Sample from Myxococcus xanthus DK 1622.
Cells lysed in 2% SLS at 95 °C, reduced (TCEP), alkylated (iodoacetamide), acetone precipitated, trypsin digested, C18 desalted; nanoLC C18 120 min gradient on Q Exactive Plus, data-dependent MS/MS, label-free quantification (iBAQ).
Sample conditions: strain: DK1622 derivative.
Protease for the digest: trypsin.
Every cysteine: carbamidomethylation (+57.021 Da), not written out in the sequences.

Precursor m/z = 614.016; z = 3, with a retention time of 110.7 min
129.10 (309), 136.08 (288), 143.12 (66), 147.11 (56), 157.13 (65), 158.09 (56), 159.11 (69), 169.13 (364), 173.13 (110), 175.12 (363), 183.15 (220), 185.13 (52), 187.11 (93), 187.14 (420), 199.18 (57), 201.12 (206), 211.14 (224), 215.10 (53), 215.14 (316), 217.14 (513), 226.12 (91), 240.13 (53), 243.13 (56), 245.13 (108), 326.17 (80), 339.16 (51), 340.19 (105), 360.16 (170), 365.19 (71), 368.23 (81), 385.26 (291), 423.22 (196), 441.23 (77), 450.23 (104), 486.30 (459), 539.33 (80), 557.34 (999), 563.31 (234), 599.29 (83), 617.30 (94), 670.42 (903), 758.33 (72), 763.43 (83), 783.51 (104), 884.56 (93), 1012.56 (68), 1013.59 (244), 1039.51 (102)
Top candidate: IMDVGTPIETLLATPLR (99%)
Cleavages seen: 11 of 16 | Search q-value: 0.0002 | Observed mass: 1839.026 Da
Interpreted peaks: 175.12 = y1; 385.26 = y3; 486.30 = y4; 557.34 = y5; 670.42 = y6; 783.51 = y7; 884.56 = y8; 1013.59 = y9; 245.13 = b2; 360.16 = b3; 617.30 = b6; 158.09 = y1-NH3; 368.23 = y3-NH3; 539.33 = y5-H2O; 599.29 = b6-H2O; 1039.51 = b10-H2O; 217.14 = a2; 157.13 = int(LA-CO); 183.15 = int(PI-CO); 185.13 = int(LA); 187.11 = int(DV-CO); 187.14 = int(TL-CO); 211.14 = int(PI); 215.10 = int(DV); 215.14 = int(TL); 243.13 = int(IE); 340.19 = int(PIE); 441.23 = int(TPIE)